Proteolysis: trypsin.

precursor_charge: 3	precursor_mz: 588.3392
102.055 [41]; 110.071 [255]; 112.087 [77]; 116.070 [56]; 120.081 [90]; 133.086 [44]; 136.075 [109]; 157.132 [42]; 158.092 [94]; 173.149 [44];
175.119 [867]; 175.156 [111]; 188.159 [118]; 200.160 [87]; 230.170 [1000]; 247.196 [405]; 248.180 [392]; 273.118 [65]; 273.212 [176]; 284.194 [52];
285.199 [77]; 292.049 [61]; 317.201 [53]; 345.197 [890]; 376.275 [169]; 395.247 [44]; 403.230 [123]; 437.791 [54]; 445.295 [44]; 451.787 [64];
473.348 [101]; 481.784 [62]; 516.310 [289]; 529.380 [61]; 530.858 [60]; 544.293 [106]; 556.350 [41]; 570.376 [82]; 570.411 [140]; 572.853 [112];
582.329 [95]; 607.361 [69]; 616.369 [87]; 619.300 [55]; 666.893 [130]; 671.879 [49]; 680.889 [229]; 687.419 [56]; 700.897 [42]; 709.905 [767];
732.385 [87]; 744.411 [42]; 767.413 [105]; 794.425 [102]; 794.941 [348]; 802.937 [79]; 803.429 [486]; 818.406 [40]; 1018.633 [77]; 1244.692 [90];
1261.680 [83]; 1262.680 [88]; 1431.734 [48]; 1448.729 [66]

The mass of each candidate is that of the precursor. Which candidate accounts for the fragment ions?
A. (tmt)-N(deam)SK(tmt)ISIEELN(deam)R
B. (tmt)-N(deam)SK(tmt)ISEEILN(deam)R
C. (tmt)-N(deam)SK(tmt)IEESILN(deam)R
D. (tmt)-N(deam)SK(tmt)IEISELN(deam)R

Result: D, (tmt)-N(deam)SK(tmt)IEISELN(deam)R.

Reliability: 99%
Ion assignments:
102.055: imm. E
112.087: imm. R-NH3
158.092: y1-NH3
175.119: y1
230.170: tag ion
273.118: y2-NH3
317.201: a1
345.197: b1
395.247: b3(2+)
403.230: y3
445.295: int. SK(tmt)
451.787: b4(2+)
516.310: b5(2+)
572.853: b6(2+)
582.329: p-H2O(3+)
607.361: b7-H2O(2+)
616.369: b7(2+)
619.300: y5
671.879: b8-H2O(2+)
680.889: b8(2+)
687.419: int. SK(tmt)IE
700.897: y10-H2O(2+)
709.905: y10(2+)
732.385: y6
794.941: b10(2+)